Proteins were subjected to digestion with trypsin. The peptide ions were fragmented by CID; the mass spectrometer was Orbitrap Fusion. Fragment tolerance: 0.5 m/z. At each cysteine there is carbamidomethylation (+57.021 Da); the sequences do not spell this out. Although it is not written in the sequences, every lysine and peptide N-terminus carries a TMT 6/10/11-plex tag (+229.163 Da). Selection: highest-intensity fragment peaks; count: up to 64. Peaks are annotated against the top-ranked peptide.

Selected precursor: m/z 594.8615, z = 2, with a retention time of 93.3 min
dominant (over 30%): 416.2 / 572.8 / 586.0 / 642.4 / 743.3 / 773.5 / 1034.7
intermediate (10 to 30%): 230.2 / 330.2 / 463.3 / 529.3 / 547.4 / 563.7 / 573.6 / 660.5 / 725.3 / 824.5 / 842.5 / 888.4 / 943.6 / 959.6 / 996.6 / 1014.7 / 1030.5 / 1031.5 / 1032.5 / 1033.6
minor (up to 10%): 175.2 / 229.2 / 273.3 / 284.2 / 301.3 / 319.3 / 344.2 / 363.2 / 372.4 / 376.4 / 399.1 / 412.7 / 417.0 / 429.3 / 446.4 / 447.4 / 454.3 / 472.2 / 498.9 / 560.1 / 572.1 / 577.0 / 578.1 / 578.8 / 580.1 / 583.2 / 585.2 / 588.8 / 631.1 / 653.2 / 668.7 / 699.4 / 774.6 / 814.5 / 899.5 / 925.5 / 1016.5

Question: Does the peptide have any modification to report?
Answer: No reportable modification.

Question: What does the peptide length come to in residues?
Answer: Residue count: 9.

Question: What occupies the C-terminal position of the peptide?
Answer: R = arginine.

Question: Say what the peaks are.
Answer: 175.2 y1, 229.2 y2-NH3, 273.3 a1, 301.3 b1, 330.2 y3-NH3, 416.2 b2, 429.3 y4-NH3, 446.4 y4, 529.3 b3, 547.4 y5, 586.0 precursor-H2O^2+, 642.4 b4, 660.5 y6, 725.3 b5-H2O, 743.3 b5, 773.5 y7, 774.6 y7 M+1, 824.5 b6-H2O, 842.5 b6, 888.4 y8, 925.5 b7-H2O, 943.6 b7, 996.6 b8-H2O, 1014.7 b8

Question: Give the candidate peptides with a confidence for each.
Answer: ADLLTVTAR
Confidence in the match: 0.99

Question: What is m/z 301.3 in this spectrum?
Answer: m/z 301.3 is b1: the first residue (A), charge 1+.